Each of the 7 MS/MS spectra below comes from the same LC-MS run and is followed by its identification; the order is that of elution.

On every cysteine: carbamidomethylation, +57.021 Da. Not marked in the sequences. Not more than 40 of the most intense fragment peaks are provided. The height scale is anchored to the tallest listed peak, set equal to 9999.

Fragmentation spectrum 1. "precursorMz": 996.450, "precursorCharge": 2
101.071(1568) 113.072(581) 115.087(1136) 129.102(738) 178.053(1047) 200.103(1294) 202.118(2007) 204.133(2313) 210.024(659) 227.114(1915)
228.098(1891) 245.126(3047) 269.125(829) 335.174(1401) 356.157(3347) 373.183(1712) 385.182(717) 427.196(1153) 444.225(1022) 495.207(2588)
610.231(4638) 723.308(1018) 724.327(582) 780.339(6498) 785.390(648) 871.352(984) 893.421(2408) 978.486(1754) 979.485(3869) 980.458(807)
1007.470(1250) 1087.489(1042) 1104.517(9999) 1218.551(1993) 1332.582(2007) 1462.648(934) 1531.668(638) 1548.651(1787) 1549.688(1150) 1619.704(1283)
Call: SR[Deamidated]QASENNPNLGIDCMGK
ID confidence: very likely
Close rivals: none
Matched intensity: 78%
Labelled peaks: 101.071 imm. Q | 129.102 y1-H2O | 200.103 internal-QA | 204.133 y2 | 227.114 b2-H2O | 228.098 b2-NH3 | 245.126 b2 | 335.174 y3 | 356.157 b3-NH3 | 373.183 b3 | 427.196 b4-NH3 | 444.225 b4 | 495.207 y4 | 610.231 y5 | 723.308 y6 | 780.339 y7 | 871.352 b8-NH3 | 893.421 y8 | 1007.470 y9 | 1087.489 y10-NH3 | 1104.517 y10 | 1218.551 y11 | 1332.582 y12 | 1531.668 y14-NH3 | 1548.651 y14 | 1619.704 y15

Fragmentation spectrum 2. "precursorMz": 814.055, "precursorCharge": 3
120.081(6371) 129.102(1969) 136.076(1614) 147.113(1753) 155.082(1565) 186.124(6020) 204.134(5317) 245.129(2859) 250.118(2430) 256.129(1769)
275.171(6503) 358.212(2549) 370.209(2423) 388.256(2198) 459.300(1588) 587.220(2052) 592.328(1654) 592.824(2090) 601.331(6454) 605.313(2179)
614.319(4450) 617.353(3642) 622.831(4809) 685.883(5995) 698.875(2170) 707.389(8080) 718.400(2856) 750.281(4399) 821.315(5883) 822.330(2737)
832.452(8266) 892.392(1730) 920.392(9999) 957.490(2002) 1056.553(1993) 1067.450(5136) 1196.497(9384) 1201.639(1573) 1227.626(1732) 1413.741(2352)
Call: NYGDHYAVFEPGTRN[Deamidated]TGTAIAGK
ID confidence: very likely
Close rivals: none
Matched intensity: 63%
Labelled peaks: 120.081 imm. F | 129.102 y1-H2O | 136.076 imm. Y | 147.113 y1 | 155.082 internal-PG | 186.124 y2-H2O | 204.134 y2 | 250.118 a2 | 256.129 internal-PGT | 275.171 y3 | 388.256 y4 | 459.300 y5 | 587.220 b5 | 614.319 y13-NH3²⁺ | 617.353 y7 | 622.831 y13²⁺ | 718.400 y8 | 750.281 b6 | 821.315 b7 | 892.392 a8 | 920.392 b8 | 1067.450 b9 | 1196.497 b10 | 1227.626 y13-NH3

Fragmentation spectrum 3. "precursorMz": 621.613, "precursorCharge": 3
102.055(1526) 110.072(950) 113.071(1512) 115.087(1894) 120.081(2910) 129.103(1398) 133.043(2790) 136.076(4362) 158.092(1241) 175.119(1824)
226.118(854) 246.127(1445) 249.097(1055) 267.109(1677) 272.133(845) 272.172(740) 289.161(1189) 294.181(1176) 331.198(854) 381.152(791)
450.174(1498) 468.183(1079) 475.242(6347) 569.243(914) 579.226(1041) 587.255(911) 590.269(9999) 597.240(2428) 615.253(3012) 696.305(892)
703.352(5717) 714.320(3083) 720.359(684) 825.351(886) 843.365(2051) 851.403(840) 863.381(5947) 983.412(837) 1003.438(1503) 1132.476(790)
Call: EHNSFVERCIDWNR isolated at M+1
ID confidence: very likely
Close rivals: none
Matched intensity: 74%
Labelled peaks: 102.055 a1 | 110.072 imm. H | 120.081 imm. F | 133.043 imm. C(cam) | 158.092 y1-NH3 | 175.119 y1 | 249.097 b2-H2O | 267.109 b2 | 272.133 y2-NH3 | 289.161 y2 | 381.152 b3 | 450.174 b4-H2O | 468.183 b4 | 475.242 y3 | 587.255 a5 | 590.269 y4 | 597.240 b5-H2O | 615.253 b5 | 696.305 b6-H2O | 703.352 y5 | 714.320 b6 | 825.351 b7-H2O | 843.365 b7 | 863.381 y6

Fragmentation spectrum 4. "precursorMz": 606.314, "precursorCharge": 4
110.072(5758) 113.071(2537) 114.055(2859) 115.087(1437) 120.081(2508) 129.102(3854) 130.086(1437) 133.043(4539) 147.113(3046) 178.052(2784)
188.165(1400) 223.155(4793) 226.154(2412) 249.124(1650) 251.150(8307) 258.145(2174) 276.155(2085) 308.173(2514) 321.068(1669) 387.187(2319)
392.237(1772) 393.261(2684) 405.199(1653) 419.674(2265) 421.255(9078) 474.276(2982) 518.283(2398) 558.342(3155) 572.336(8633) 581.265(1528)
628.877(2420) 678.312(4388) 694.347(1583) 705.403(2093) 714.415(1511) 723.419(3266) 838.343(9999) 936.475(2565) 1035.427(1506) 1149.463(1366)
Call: HLGIPKPFGPVIN[Deamidated]GRCCLEEK
ID confidence: very likely
Close rivals: none
Matched intensity: 75%
Labelled peaks: 110.072 imm. H | 120.081 imm. F | 129.102 y1-H2O | 130.086 y1-NH3 | 133.043 imm. C(cam) | 147.113 y1 | 223.155 a2 | 226.154 internal-PK | 251.150 b2 | 258.145 y2-H2O | 276.155 y2 | 308.173 b3 | 321.068 internal-CC | 387.187 y3-H2O | 393.261 a4 | 405.199 y3 | 419.674 y6²⁺ | 421.255 b4 | 474.276 b9²⁺ | 518.283 y4 | 572.336 b11²⁺ | 628.877 b12²⁺ | 678.312 y5 | 838.343 y6 | 1149.463 y9-NH3

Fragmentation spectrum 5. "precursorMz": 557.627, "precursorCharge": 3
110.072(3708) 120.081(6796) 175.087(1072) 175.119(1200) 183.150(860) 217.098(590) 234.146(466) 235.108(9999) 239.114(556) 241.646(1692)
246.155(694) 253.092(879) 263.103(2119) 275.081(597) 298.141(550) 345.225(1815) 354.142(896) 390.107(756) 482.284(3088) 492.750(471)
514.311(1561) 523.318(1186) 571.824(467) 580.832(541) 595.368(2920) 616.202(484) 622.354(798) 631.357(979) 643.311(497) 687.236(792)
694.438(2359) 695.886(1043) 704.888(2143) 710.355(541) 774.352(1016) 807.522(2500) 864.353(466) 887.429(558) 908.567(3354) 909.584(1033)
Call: DFFTN[Deamidated]HTLVLHVAR
ID confidence: near certain
Close rivals: none
Matched intensity: 84%
Labelled peaks: 110.072 imm. H | 120.081 imm. F | 175.119 y1 | 235.108 a2 | 239.114 internal-HT | 241.646 y4²⁺ | 246.155 y2 | 253.092 internal-N[Deamidated]H | 263.103 b2 | 345.225 y3 | 354.142 internal-TN[Deamidated]H | 482.284 y4 | 514.311 y9-H2O²⁺ | 523.318 y9²⁺ | 571.824 y10-H2O²⁺ | 580.832 y10²⁺ | 595.368 y5 | 622.354 y11-H2O²⁺ | 631.357 y11²⁺ | 694.438 y6 | 695.886 y12-H2O²⁺ | 704.888 y12²⁺ | 807.522 y7 | 864.353 b7 | 908.567 y8

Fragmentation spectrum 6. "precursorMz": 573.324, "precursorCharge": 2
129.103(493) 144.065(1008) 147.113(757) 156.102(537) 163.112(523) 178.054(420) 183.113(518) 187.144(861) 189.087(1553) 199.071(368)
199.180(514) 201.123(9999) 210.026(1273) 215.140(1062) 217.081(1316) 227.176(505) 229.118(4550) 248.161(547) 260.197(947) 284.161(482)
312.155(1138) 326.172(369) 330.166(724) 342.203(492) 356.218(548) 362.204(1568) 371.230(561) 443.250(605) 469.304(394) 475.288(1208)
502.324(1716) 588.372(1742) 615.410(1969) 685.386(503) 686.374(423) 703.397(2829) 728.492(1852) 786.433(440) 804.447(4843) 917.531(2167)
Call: DIITN[Deamidated]LLNTK
ID confidence: near certain
Close rivals: none
Matched intensity: 76%
Labelled peaks: 129.103 y1-H2O | 147.113 y1 | 187.144 internal-IT-CO | 189.087 internal-TN[Deamidated]-CO | 199.071 internal-TN[Deamidated]-H2O | 199.180 internal-II-CO | 201.123 a2 | 215.140 internal-IT | 217.081 internal-TN[Deamidated] | 227.176 internal-II | 229.118 b2 | 248.161 y2 | 312.155 internal-ITN[Deamidated]-H2O | 330.166 internal-ITN[Deamidated] | 342.203 b3 | 362.204 y3 | 443.250 b4 | 475.288 y4 | 588.372 y5 | 685.386 y6-H2O | 686.374 y6-NH3 | 703.397 y6 | 786.433 y7-H2O | 804.447 y7 | 917.531 y8

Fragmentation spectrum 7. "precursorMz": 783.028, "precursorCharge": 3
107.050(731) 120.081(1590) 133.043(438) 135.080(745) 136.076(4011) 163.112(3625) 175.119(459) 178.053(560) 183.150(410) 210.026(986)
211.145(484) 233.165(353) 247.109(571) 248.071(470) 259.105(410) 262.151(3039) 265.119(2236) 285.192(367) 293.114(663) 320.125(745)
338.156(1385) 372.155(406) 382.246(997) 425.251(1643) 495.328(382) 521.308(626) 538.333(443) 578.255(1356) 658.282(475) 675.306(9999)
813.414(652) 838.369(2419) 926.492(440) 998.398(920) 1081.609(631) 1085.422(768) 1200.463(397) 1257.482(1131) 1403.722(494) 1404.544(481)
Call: EYPLGRILFGDSCYPSNDSR isolated at M+1
ID confidence: very likely
Close rivals: none
Matched intensity: 70%
Labelled peaks: 120.081 imm. F | 133.043 imm. C(cam) | 136.076 imm. Y | 175.119 y1 | 183.150 internal-PL-CO | 211.145 internal-PL | 248.071 internal-SC | 262.151 y2 | 265.119 a2 | 293.114 b2 | 320.125 internal-FGD | 338.156 y6²⁺ | 372.155 b3-H2O | 578.255 y5 | 658.282 y6-NH3 | 675.306 y6 | 838.369 y7 | 998.398 y8 | 1085.422 y9 | 1200.463 y10 | 1257.482 y11 | 1404.544 y12

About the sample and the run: Proteolysis was carried out with trypsin. Data were collected with HCD fragmentation on Q Exactive.